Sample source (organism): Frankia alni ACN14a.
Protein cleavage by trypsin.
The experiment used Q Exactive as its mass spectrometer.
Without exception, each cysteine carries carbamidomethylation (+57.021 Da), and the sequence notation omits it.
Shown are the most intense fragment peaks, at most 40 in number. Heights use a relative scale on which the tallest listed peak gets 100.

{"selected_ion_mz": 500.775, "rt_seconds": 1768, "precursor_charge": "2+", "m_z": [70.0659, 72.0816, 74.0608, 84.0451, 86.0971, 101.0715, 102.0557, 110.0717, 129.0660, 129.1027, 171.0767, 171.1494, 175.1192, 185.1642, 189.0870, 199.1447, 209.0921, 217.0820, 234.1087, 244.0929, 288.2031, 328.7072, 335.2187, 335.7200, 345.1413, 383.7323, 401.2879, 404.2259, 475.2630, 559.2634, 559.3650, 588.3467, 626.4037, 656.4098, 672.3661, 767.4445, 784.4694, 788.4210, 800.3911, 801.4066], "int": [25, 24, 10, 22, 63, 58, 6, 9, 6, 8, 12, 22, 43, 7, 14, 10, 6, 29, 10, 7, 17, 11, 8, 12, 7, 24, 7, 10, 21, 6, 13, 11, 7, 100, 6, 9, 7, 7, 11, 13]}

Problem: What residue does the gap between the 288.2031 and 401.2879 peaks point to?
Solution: Taking the difference yields 113.0848, in agreement with leucine or isoleucine (L/I), residue mass 113.0841.

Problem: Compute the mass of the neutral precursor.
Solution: 999.535 Da, from (m/z − 1.00728) × 2.

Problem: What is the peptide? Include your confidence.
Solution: TDQPGTLLR
Reliability: confident

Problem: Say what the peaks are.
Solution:
  70.0659 immonium P
  74.0608 a1
  84.0451 immonium Q-17
  86.0971 immonium L/I
  101.0715 immonium Q
  175.1192 y1
  189.0870 a2
  217.0820 b2
  244.0929 internal-DQ
  288.2031 y2
  328.7072 y6^2
  345.1413 b3
  383.7323 y7-18^2
  401.2879 y3
  656.4098 y6
  767.4445 y7-17
  784.4694 y7
Apparently also in the isolation window: LRQGTDELLAASAR [z=3] - y4 404.2259, y5 475.2630, y6 588.3467, b7 800.3911